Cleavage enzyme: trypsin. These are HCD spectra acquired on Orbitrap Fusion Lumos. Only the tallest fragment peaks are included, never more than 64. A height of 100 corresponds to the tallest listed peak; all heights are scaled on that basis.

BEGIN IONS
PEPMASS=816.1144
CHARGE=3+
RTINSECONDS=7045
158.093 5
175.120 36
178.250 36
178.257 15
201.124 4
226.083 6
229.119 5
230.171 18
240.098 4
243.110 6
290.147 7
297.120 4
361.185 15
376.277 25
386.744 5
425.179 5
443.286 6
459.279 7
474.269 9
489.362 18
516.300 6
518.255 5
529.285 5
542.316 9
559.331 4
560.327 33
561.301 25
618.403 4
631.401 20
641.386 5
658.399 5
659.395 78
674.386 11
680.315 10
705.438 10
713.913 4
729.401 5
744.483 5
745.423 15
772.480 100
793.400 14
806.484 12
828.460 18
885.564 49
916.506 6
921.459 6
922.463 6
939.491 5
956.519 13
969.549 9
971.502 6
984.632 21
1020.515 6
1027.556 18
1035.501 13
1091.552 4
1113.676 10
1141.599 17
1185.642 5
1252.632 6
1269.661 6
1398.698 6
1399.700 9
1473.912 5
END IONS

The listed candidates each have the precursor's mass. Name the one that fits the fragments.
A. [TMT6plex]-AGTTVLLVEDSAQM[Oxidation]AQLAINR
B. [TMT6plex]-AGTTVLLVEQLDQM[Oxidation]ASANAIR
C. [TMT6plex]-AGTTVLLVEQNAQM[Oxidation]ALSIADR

Answer: C, [TMT6plex]-AGTTVLLVEQNAQM[Oxidation]ALSIADR.

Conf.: 0.99
Assignments: [(175.120, "y1"), (290.147, "y2"), (361.185, "y3"), (474.269, "y4"), (561.301, "y5"), (674.386, "y6"), (745.423, "y7"), (1020.515, "y9"), (1091.552, "y10"), (459.279, "b3"), (560.327, "b4"), (659.395, "b5"), (772.480, "b6"), (885.564, "b7"), (984.632, "b8"), (1113.676, "b9"), (158.093, "y1-NH3"), (828.460, "y8-CH4SO"), (956.519, "y9-CH4SO"), (1027.556, "y10-CH4SO"), (1141.599, "y11-CH4SO"), (1269.661, "y12-CH4SO"), (1398.698, "y13-CH4SO"), (542.316, "b4-H2O"), (641.386, "b5-H2O"), (631.401, "a5"), (744.483, "a6"), (201.124, "int(TV)"), (229.119, "int(VE)"), (243.110, "int(QN)"), (230.171, "tag ion"), (1399.700, "y13-CH4SO isotope")]